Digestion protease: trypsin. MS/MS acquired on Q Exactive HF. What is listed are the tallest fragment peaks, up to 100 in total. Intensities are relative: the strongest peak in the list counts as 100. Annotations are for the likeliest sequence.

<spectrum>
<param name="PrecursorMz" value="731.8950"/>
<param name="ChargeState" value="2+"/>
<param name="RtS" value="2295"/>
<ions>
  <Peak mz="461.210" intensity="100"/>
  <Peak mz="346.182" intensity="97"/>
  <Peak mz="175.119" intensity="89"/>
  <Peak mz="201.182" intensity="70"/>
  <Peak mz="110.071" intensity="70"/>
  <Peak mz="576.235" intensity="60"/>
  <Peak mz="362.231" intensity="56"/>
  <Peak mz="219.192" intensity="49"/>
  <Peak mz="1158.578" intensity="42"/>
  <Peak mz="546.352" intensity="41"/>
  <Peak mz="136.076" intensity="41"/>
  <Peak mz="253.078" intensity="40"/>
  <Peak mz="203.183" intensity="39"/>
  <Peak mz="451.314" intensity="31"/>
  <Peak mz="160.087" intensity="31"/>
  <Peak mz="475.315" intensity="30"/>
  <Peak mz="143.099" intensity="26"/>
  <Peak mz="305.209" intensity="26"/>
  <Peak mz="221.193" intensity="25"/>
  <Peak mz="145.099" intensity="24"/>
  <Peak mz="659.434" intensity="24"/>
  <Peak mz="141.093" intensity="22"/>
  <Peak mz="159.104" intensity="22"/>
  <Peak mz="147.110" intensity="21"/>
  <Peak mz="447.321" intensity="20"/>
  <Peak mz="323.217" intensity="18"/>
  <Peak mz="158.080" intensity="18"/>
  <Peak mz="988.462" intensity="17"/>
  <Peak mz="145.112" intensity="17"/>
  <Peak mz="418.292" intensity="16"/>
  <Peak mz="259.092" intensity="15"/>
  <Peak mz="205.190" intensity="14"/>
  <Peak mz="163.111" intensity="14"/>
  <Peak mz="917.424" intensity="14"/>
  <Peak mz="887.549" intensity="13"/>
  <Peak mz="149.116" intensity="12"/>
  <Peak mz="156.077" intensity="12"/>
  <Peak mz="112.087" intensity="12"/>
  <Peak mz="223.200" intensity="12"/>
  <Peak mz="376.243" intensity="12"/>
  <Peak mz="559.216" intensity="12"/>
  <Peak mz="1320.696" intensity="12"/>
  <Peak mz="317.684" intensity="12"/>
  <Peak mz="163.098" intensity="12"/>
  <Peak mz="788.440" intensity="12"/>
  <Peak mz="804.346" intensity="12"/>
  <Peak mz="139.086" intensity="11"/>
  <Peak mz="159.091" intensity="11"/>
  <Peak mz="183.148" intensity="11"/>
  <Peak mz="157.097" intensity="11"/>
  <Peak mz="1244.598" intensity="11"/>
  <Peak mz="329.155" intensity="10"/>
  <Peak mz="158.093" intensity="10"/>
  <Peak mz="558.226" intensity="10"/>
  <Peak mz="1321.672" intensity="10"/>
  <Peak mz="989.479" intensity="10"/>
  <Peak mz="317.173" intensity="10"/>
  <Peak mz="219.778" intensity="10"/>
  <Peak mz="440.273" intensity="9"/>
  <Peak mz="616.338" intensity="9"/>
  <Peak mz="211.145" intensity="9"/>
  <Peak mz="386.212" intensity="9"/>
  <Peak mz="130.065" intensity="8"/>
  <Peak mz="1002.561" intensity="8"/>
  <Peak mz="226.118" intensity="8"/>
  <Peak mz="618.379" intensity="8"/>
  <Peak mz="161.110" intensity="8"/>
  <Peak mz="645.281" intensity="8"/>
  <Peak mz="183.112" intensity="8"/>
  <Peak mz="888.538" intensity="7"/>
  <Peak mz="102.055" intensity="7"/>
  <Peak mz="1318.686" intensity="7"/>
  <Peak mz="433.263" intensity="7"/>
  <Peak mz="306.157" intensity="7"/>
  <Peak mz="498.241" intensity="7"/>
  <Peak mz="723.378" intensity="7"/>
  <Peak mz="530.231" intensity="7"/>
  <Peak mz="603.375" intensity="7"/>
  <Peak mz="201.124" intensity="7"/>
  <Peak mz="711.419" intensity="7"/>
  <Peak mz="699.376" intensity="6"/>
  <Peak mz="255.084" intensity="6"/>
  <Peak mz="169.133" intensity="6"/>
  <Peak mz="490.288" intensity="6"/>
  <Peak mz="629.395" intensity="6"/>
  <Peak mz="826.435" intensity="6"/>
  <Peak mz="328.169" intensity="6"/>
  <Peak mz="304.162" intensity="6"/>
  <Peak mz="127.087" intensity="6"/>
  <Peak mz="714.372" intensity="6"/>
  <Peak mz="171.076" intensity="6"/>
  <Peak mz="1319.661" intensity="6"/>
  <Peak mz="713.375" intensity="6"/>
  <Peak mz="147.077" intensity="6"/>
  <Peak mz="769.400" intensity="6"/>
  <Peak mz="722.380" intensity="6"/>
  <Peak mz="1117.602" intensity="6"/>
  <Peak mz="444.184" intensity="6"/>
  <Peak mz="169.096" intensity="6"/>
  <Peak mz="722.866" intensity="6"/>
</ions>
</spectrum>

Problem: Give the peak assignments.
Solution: 112.087: immonium R-NH3; 158.093: y1-NH3; 175.119: y1; 305.209: cleaved tag; 328.169: y3-H2O; 329.155: y3-NH3; 346.182: y3; 362.231: b1; 444.184: y4-NH3; 447.321: a2; 461.210: y4; 475.315: b2; 546.352: b3; 558.226: y5-H2O; 559.216: y5-NH3; 576.235: y5; 659.434: b4; 723.378: precursor-NH3++; 804.346: y7; 887.549: b6; 917.424: y8; 988.462: y9; 1002.561: b7; 1117.602: b8

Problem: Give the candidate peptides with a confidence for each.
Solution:
#1 [iTRAQ8plex]-GIAILDN[Deamidated]DGNR: 99%

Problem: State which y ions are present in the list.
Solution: y1, y3, y4, y5, y7, y8 and y9.

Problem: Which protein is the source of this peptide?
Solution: Coatomer subunit zeta (C7M84_009459, A0A423T6N4), residues 14 to 24.

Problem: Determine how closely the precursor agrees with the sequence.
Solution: The deviation from the calculated m/z of 731.8938 is +1.7 ppm.

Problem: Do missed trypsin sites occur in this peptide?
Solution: No missed sites.